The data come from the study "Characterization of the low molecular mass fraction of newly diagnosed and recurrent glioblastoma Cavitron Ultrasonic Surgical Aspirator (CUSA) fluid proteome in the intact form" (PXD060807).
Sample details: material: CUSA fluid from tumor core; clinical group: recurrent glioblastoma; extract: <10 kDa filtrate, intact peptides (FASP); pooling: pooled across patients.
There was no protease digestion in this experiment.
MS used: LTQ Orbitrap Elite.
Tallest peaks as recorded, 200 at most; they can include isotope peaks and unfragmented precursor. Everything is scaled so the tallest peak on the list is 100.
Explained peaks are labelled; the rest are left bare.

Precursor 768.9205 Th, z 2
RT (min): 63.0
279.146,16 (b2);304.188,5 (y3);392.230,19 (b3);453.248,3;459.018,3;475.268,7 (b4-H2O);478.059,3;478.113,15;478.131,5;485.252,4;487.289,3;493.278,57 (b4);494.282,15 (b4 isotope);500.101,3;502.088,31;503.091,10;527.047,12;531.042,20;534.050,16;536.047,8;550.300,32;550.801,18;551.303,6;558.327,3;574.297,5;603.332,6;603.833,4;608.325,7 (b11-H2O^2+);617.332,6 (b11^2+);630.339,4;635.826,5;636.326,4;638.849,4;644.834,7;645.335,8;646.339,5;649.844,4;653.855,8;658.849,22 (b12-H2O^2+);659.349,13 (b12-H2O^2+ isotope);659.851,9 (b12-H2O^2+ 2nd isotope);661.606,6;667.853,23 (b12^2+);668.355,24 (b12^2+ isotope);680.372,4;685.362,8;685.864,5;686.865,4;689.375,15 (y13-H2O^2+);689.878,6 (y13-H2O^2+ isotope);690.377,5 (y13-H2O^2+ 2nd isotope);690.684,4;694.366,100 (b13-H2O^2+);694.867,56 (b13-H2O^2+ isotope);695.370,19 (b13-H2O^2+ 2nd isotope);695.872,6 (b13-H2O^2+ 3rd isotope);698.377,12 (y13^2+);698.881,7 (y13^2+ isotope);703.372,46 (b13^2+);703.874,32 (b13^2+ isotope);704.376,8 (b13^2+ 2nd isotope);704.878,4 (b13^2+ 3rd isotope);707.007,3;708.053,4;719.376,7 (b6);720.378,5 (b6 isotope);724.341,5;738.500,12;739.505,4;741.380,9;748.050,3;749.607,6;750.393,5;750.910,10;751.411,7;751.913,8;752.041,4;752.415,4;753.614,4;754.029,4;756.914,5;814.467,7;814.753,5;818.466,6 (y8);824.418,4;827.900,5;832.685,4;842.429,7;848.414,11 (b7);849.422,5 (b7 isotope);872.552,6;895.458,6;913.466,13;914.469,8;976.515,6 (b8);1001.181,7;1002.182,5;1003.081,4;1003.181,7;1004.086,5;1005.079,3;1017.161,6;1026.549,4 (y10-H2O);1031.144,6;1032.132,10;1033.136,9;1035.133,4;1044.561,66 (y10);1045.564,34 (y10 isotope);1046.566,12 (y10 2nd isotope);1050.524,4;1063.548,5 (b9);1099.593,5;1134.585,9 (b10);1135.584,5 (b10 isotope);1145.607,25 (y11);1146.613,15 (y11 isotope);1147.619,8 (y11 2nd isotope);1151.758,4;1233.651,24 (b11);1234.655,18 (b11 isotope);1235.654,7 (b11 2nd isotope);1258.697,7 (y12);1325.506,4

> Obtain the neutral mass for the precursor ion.
It comes to 1535.826 Da, via (m/z − 1.00728) × 2.

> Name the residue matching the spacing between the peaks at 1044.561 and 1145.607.
That is a gap of 101.046, so it matches threonine (T) (residue mass 101.048).

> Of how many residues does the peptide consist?
Its length is 14 residues.

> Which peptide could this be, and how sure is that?
(+42.01)-VHLTPEEKSAVTAL
Match confidence: very high